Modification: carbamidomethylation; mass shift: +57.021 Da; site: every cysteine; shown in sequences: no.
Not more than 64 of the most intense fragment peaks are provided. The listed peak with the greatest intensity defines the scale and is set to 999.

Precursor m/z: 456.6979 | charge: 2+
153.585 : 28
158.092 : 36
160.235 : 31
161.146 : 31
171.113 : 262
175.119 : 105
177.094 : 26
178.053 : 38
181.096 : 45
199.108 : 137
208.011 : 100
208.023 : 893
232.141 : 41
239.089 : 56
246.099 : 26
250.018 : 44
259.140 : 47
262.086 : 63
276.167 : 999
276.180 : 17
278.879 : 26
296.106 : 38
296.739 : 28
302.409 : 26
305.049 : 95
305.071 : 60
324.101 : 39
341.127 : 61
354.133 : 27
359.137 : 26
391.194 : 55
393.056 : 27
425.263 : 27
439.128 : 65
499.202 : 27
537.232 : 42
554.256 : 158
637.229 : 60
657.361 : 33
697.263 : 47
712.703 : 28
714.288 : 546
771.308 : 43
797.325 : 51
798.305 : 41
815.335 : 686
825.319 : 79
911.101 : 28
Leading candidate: PTCYDTR [0.99]
PTMs: only the fixed ones
Elemental formula: C37H57N11O14S
Precursor mass error: +0.6 ppm
Share of listed intensity explained: 66%
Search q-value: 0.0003
Protein: Vitamin D-binding protein (Gc, P21614)
Position in protein: 81-87
Organism: Mus musculus
Precursor neutral mass: 911.381 Da
Peptide ends: one end was not made by the enzyme
Order not shown by the fragments: none
Fragment ions: 158.092 y1-NH3, 171.113 a2, 175.119 y1, 181.096 b2-H2O, 199.108 b2, 259.140 y2-NH3, 262.086 int(TC), 276.167 y2, 296.106 int(CY-CO), 324.101 int(CY), 341.127 b3-H2O, 359.137 b3, 391.194 y3, 439.128 int(CYD), 537.232 y4-NH3, 554.256 y4, 637.229 b5, 697.263 y5-NH3, 714.288 y5, 797.325 y6-H2O, 798.305 y6-NH3, 815.335 y6

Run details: In terms of species, the sample is from Mus musculus. The sample: material: cerebrospinal fluid. The digest was prepared with trypsin. The mass spectrometer used was Q Exactive HF, with HCD as the fragmentation method.